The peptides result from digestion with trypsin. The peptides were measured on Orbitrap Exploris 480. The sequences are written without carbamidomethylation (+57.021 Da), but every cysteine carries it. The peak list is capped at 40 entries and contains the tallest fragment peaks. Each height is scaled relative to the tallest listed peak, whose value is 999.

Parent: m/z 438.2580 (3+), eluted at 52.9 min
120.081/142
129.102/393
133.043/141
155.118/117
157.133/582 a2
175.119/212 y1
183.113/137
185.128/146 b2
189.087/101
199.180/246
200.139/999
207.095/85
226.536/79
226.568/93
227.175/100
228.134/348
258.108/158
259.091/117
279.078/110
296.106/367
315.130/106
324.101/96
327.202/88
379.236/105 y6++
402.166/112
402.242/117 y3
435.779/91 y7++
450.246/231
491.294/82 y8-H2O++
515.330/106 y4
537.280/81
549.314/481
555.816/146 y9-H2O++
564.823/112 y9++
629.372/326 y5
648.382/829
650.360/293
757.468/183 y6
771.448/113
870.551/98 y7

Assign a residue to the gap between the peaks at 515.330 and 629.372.
Measured gap 114.042 versus residue mass 114.043: a match to asparagine (N).

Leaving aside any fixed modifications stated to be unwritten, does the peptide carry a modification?
No, there is none to report.

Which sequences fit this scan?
{"ALEELKNINIR": "99%"}
Looks chimeric with: NIVVGFAR [z=2] - b2 228.134, b3 327.202, y4 450.246, y5 549.314, y6 648.382